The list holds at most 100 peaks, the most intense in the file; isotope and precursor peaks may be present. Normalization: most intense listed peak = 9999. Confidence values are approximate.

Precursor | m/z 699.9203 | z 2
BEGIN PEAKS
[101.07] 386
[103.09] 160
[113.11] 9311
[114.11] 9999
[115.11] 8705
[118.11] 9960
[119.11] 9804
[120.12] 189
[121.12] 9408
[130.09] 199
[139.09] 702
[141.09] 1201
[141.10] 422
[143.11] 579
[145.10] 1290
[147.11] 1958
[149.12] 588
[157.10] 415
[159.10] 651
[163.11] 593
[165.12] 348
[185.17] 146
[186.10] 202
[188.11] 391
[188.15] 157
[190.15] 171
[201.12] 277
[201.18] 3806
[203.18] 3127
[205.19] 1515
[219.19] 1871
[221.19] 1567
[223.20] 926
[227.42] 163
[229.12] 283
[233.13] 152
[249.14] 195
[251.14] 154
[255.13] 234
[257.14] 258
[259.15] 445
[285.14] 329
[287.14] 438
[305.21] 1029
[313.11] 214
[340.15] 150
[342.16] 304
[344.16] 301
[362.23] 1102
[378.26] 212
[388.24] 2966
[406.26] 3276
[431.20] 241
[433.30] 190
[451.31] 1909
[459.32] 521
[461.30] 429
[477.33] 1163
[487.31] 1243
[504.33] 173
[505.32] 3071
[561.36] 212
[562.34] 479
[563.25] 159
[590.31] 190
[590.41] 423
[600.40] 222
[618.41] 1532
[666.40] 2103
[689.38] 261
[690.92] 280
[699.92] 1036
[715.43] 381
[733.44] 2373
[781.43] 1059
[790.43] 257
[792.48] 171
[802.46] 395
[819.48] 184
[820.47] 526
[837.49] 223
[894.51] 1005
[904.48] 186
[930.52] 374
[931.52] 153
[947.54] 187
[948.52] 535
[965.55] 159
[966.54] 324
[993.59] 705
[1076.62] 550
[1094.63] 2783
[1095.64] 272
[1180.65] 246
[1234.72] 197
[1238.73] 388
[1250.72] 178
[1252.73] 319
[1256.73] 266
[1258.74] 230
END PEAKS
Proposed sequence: [+304.2054]-TVIDSQK[+304.2054]
Estimated confidence: very high
Competing matches: n/a
Modifications: an iTRAQ 8-plex tag on the N-terminus and an iTRAQ 8-plex tag on K7; Formula: C47[13C]14H107N15[15N]2O19; Theoretical neutral mass: 1397.8340 Da; Precursor error: -5.6 ppm; Matched intensity: 68%; Taxon: Capra hircus; Observed mass: 1397.826 Da
Annotated peaks:
mz,ion
101.07,immonium Q
113.11,reporter ion
114.11,reporter ion
115.11,reporter ion
118.11,reporter ion
119.11,reporter ion
120.12,reporter ion
121.12,reporter ion
305.21,intact tag
378.26,a1
406.26,b1
433.30,y1-H2O
451.31,y1
477.33,a2
487.31,b2-H2O
505.32,b2
561.36,y2-H2O
562.34,y2-NH3
590.41,a3
600.40,b3-H2O
618.41,b3
666.40,y3
690.92,precursor-H2O++
699.92,precursor++
715.43,b4-H2O
733.44,b4
781.43,y4
802.46,b5-H2O
820.47,b5
894.51,y5
930.52,b6-H2O
931.52,b6-H2O M+1
948.52,b6
993.59,y6

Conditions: Taxonomy: Capra hircus. Sample details: strain: Anhui white goat; material: ovary; itraq mix: prepubertal and pubertal ovaries. The peptides come from proteins digested with trypsin. What were the spectra measured on? Q Exactive HF.